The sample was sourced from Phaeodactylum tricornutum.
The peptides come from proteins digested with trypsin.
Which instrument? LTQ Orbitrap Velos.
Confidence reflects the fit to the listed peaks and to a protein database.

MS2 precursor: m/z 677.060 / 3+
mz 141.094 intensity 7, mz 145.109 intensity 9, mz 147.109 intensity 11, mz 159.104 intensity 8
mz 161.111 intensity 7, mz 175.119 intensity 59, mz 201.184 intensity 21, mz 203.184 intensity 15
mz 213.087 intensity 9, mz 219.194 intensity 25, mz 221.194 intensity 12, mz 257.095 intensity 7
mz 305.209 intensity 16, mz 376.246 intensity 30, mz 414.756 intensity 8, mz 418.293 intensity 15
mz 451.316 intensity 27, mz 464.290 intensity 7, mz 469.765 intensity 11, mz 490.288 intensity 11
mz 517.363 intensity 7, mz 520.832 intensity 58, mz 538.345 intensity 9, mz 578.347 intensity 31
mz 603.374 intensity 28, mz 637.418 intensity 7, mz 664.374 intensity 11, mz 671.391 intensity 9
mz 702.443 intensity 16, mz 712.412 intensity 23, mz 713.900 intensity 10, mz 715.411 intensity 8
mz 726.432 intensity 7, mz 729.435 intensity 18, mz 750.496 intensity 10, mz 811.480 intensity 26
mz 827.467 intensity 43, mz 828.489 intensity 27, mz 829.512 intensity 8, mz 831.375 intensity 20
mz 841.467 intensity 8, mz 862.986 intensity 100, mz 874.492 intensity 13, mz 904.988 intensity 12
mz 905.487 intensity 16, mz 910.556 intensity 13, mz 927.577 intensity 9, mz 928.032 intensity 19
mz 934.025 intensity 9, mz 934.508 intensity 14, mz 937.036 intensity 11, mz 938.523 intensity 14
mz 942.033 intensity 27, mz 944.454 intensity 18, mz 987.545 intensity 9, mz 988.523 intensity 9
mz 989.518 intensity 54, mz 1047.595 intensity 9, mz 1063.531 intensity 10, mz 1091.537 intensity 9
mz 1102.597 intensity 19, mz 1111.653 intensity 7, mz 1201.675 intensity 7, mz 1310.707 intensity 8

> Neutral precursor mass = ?
2028.158 Da, where the mass equals 3 times (m/z − 1.00728).

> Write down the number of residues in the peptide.
It contains 17 residues.

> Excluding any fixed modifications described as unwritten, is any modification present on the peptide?
Yes. Reportable: an iTRAQ 8-plex tag on the N-terminus.

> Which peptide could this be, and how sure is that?
(itraq8)-AGGLVGDDIVVGIIRDR (99%)

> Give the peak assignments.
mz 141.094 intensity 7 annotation unknown, mz 145.109 intensity 9 annotation unknown, mz 147.109 intensity 11 annotation unknown, mz 159.104 intensity 8 annotation unknown
mz 161.111 intensity 7 annotation unknown, mz 175.119 intensity 59 annotation y1, mz 201.184 intensity 21 annotation unknown, mz 203.184 intensity 15 annotation unknown
mz 213.087 intensity 9 annotation unknown, mz 219.194 intensity 25 annotation unknown, mz 221.194 intensity 12 annotation unknown, mz 257.095 intensity 7 annotation unknown
mz 305.209 intensity 16 annotation unknown, mz 376.246 intensity 30 annotation b1, mz 414.756 intensity 8 annotation y7 2+, mz 418.293 intensity 15 annotation unknown
mz 451.316 intensity 27 annotation unknown, mz 464.290 intensity 7 annotation y8 2+, mz 469.765 intensity 11 annotation unknown, mz 490.288 intensity 11 annotation b3
mz 517.363 intensity 7 annotation unknown, mz 520.832 intensity 58 annotation y9 2+, mz 538.345 intensity 9 annotation unknown, mz 578.347 intensity 31 annotation y10 2+
mz 603.374 intensity 28 annotation b4, mz 637.418 intensity 7 annotation unknown, mz 664.374 intensity 11 annotation y12 2+, mz 671.391 intensity 9 annotation p-NH3 3+
mz 702.443 intensity 16 annotation b5, mz 712.412 intensity 23 annotation y6-NH3, mz 713.900 intensity 10 annotation y13 2+, mz 715.411 intensity 8 annotation unknown
mz 726.432 intensity 7 annotation unknown, mz 729.435 intensity 18 annotation y6, mz 750.496 intensity 10 annotation unknown, mz 811.480 intensity 26 annotation y7-NH3
mz 827.467 intensity 43 annotation y16 2+, mz 828.489 intensity 27 annotation unknown, mz 829.512 intensity 8 annotation unknown, mz 831.375 intensity 20 annotation unknown
mz 841.467 intensity 8 annotation unknown, mz 862.986 intensity 100 annotation unknown, mz 874.492 intensity 13 annotation b7, mz 904.988 intensity 12 annotation unknown
mz 905.487 intensity 16 annotation unknown, mz 910.556 intensity 13 annotation y8-NH3, mz 927.577 intensity 9 annotation y8, mz 928.032 intensity 19 annotation b16 2+
mz 934.025 intensity 9 annotation unknown, mz 934.508 intensity 14 annotation unknown, mz 937.036 intensity 11 annotation unknown, mz 938.523 intensity 14 annotation unknown
mz 942.033 intensity 27 annotation unknown, mz 944.454 intensity 18 annotation unknown, mz 987.545 intensity 9 annotation unknown, mz 988.523 intensity 9 annotation unknown
mz 989.518 intensity 54 annotation b8, mz 1047.595 intensity 9 annotation unknown, mz 1063.531 intensity 10 annotation unknown, mz 1091.537 intensity 9 annotation unknown
mz 1102.597 intensity 19 annotation b9, mz 1111.653 intensity 7 annotation unknown, mz 1201.675 intensity 7 annotation b10, mz 1310.707 intensity 8 annotation y12-NH3